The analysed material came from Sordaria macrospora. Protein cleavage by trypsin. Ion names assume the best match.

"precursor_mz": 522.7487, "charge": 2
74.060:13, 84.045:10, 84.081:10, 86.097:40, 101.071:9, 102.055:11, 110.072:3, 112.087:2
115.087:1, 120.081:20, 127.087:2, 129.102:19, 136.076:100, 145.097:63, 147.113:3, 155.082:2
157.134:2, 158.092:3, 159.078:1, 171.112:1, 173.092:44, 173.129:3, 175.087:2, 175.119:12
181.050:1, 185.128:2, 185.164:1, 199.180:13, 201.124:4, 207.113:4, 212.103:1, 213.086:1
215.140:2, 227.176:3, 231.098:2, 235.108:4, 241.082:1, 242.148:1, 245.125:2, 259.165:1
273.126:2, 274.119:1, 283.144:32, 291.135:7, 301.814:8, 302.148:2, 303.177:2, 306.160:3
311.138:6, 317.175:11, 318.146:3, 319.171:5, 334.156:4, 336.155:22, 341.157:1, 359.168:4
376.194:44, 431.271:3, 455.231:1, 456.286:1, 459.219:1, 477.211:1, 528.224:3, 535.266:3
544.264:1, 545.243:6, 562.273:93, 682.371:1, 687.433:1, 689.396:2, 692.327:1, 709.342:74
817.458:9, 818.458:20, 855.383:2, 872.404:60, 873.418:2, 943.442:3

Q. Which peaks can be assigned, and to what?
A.
136.076: imm(Y)
562.273: y5
709.342: y6
145.097: a2
872.404: y7
376.194: y4
173.092: b2
283.144: internal YF-CO
336.155: b3
120.081: imm(F)
74.060: a1
175.119: y1
545.243: y5-NH3
311.138: internal YF
319.171: y3
235.108: internal AY
359.168: y4-NH3
207.113: internal AY-CO
334.156: internal FW
318.146: b3-H2O
943.442: y8
306.160: internal FW-CO
158.092: y1-NH3
302.148: y3-NH3
112.087: imm(R-NH3)
273.126: y5-NH3²⁺
155.082: b2-H2O
245.125: y2-NH3
855.383: y7-NH3
544.264: y5-H2O

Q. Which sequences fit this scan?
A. TAYFWGGSR
Posterior probability: 99%

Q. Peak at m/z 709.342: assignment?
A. The signal at m/z 709.342 corresponds to y6, namely the last 6 residues (FWGGSR), charge 1+.

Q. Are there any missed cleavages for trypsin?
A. No, none.